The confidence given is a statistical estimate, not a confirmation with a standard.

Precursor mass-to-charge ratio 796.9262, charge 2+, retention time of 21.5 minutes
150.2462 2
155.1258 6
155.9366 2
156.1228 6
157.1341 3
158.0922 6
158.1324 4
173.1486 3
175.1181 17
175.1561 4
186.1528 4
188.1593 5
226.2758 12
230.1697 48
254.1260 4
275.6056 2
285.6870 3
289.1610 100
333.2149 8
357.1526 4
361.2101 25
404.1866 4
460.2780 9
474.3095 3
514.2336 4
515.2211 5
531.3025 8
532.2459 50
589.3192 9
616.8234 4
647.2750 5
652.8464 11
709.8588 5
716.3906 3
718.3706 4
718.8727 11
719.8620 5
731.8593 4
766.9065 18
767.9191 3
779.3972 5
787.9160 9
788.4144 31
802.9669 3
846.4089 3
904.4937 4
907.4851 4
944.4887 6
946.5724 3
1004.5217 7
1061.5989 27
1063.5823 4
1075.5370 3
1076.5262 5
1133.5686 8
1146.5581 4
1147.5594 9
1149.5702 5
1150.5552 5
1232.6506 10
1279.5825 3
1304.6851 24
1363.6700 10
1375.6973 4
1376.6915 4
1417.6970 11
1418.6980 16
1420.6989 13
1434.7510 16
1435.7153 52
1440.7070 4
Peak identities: 175.1181 (y1 +R), 289.1610 (y3 +GG), 404.1866 (y4 +D), 532.2459 (y5 +Q), 647.2750 (y6 +D), 1004.5217 (y7 +K[TMT6plex]), 1133.5686 (y8 +E), 1232.6506 (y9 +V), 616.8234 (y9(2+)), 361.2101 (b1 +[TMT6plex]-M), 460.2780 (b2 +V), 589.3192 (b3 +E), 946.5724 (b4 +K[TMT6plex]), 1061.5989 (b5 +D), 531.3025 (b5(2+)), 1304.6851 (b7 +QD), 652.8464 (b7(2+)), 709.8588 (b9(2+) +GG), 158.0922 (y1-17), 514.2336 (y5-18), 515.2211 (y5-17), 333.2149 (a1), 787.9160 (precursor-18(2+)), 788.4144 (precursor-17(2+)), 230.1697 (whole tag)
Suggested sequence: [TMT6plex]-MVEK[TMT6plex]DQDGGR
Chance of being right: 99%
Modified residues: a TMT 6/10/11-plex tag on the N-terminus and a TMT 6/10/11-plex tag on K4
Mass error: -1.0 ppm
Explained intensity: 59%
Backbone bonds with an ion: 8 of 9
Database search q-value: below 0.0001
Protein match: Small ribosomal subunit protein eS19 (RPS19, P39019)
Residues: 112-121
Species: Homo sapiens
Measured neutral mass: 1591.838 Da

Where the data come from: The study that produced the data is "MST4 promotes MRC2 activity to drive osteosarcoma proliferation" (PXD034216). The sample was taken from Homo sapiens. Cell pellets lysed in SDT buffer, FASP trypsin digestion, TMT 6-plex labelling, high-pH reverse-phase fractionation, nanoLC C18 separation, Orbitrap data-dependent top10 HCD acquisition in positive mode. Sample conditions: strain: SaOS-2; material: osteosarcoma cells; tmt mix: MST4 overexpression and empty vector control, three replicates each. The digesting enzyme was trypsin. For these measurements the instrument was Orbitrap Fusion and fragmentation was done by HCD.